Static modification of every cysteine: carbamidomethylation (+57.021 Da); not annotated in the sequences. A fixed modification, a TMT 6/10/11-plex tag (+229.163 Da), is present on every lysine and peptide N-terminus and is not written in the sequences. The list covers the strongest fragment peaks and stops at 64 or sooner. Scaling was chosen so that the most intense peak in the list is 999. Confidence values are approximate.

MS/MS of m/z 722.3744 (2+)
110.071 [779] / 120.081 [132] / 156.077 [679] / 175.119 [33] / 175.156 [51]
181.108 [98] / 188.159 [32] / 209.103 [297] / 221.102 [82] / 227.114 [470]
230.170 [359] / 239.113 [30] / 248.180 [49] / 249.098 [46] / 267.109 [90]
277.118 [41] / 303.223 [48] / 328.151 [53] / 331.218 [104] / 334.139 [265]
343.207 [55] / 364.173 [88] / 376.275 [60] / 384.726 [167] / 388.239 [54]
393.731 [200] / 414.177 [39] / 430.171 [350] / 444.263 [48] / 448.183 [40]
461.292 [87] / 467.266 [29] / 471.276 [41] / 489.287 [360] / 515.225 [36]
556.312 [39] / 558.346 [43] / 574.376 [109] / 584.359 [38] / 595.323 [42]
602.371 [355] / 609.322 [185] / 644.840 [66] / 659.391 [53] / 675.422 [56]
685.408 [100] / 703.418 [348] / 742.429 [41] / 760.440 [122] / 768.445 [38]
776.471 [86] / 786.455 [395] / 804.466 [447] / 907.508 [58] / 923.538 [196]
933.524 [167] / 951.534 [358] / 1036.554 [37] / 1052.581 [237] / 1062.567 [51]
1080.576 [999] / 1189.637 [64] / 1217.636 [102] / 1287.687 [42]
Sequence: TGTITTFEHAH
Probability correct: 0.99
Modifications: only the fixed ones
Molecular formula: C61[13C]4H99N16[15N]O20
Mass error: -1.0 ppm
Matched intensity: 79%
Bonds covered: 10 of 10
Species: Mus musculus
Termini: one end was not made by the enzyme
Order taken from the database: none
Matched peaks:
- y1, 156.077
- y2, 227.114
- y3, 364.173
- b1, 331.218
- b2, 388.239
- b3, 489.287
- b4, 602.371
- b5, 703.418
- b6, 804.466
- b7, 951.534
- b8, 1080.576
- b9, 1217.636
- b9^2, 609.322
- b10^2, 644.840
- y2-H2O, 209.103
- b3-H2O, 471.276
- b4-H2O, 584.359
- b5-H2O, 685.408
- b6-H2O, 786.455
- b7-H2O, 933.524
- b8-H2O, 1062.567
- a1, 303.223
- a3, 461.292
- a4, 574.376
- a5, 675.422
- a6, 776.471
- a7, 923.538
- a8, 1052.581
- a9, 1189.637
- int. EH-CO, 239.113
- int. EH-H2O, 249.098
- int. EH, 267.109
- int. FE, 277.118
- int. FEH, 414.177
- int. TFEH, 515.225
- immonium H, 110.071
- immonium F, 120.081
- intact tag, 230.170

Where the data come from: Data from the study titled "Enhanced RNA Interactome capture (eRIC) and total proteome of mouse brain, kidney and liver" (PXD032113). Material from Mus musculus was analysed. Ex vivo enhanced RNA interactome capture (eRIC) was used to define the RNA-bound proteomes of mouse brain, kidney and liver, comparing UV-crosslinked organ cryosections with non-crosslinked controls and with the total proteome input. Experimental condition: strain: C57BL/6J; genotype: wild type. enzyme=trypsin. Instrument | Orbitrap Fusion Lumos.